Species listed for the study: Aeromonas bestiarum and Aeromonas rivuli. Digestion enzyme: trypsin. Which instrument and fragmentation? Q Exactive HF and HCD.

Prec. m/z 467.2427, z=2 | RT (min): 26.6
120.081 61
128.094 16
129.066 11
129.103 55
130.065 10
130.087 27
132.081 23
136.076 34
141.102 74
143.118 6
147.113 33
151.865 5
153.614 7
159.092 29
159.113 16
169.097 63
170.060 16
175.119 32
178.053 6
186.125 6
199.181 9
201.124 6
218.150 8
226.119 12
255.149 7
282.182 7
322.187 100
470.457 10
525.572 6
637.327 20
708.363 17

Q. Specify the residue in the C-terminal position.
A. Arginine, R.

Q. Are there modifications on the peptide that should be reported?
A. No, there is none to report.

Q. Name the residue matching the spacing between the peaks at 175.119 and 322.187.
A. It works out to 147.068, which fits phenylalanine (F) (residue mass 147.068).

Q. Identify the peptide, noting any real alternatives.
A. GAPALSDFR
Confidence in the match: near certain, 98%

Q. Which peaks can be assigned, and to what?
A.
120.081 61 immonium F
128.094 16 unknown
129.066 11 b2
129.103 55 unknown
130.065 10 unknown
130.087 27 unknown
132.081 23 unknown
136.076 34 unknown
141.102 74 unknown
143.118 6 unknown
147.113 33 unknown
151.865 5 unknown
153.614 7 unknown
159.092 29 unknown
159.113 16 unknown
169.097 63 unknown
170.060 16 unknown
175.119 32 y1
178.053 6 unknown
186.125 6 unknown
199.181 9 unknown
201.124 6 unknown
218.150 8 unknown
226.119 12 b3
255.149 7 unknown
282.182 7 int. PAL
322.187 100 y2
470.457 10 unknown
525.572 6 unknown
637.327 20 y5
708.363 17 y6

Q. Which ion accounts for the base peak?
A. You are looking at y2 at m/z 322.187, which corresponds to the last 2 residues (FR), charge 1+.

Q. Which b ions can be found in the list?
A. b2 and b3.

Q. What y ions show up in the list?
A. y1, y2, y5 and y6.

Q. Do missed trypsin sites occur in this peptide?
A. It has none.